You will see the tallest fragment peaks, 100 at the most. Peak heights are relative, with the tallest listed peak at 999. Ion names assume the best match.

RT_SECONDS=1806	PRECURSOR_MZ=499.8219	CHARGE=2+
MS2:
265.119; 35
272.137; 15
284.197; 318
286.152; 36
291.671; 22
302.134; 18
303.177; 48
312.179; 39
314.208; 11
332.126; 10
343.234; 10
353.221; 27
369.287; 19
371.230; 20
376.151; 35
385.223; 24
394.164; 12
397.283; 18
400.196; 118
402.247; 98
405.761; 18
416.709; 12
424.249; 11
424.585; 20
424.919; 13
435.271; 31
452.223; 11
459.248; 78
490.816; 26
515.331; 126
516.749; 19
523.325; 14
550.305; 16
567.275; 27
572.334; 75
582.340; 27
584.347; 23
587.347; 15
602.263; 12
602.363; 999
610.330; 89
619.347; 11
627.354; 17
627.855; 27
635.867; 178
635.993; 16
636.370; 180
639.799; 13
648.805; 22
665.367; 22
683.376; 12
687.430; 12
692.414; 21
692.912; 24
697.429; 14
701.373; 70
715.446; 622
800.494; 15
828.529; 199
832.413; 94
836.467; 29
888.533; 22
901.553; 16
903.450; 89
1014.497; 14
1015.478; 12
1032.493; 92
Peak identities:
  284.20 b_3
  286.15 y_2-NH3
  303.18 y_2
  314.21 int(LIS)
  369.29 a_4
  385.22 y_3-NH3
  397.28 b_4
  402.25 y_3
  405.76 y_7-H2O(2+)
  490.82 parent-H2O(2+)
  515.33 y_4
  584.35 y_5-H2O
  602.36 y_5
  715.45 y_6
  828.53 y_7
Sequences that fit: {"GLLISLVQR": "99%"}
Modified residues: none
Elemental formula: C45H83N13O12
Intensity explained: 58%
Bonds covered: 6 of 8
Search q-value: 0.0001
Probable second peptide in the scan: TVYTEAMEIFHR [z=3] - y_2 312.18, y_3 459.25, y_4 572.33, y_5 701.37, y_6 832.41, y_7 903.45, y_8 1032.49

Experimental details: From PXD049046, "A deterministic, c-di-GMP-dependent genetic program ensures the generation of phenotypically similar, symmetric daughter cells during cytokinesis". In terms of species, the sample is from Myxococcus xanthus. Cells with biotin 100 µM and cephalexin 35 µg/ml for 4 h; RIPA lysis, streptavidin bead enrichment, on-bead trypsin digest, C18 desalting; nanoLC C18 40 min gradient, Orbitrap Exploris 480, data-dependent acquisition. Sample details: material: cells; treatment: biotin 100 µM and cephalexin 35 µg/ml; time: 4 h; medium: 1% CTT liquid medium; extract: streptavidin enrichment of biotinylated proteins, on-bead tryptic digest. Digestion protease: trypsin. Precursors were fragmented using HCD; instrument: Orbitrap Exploris 480.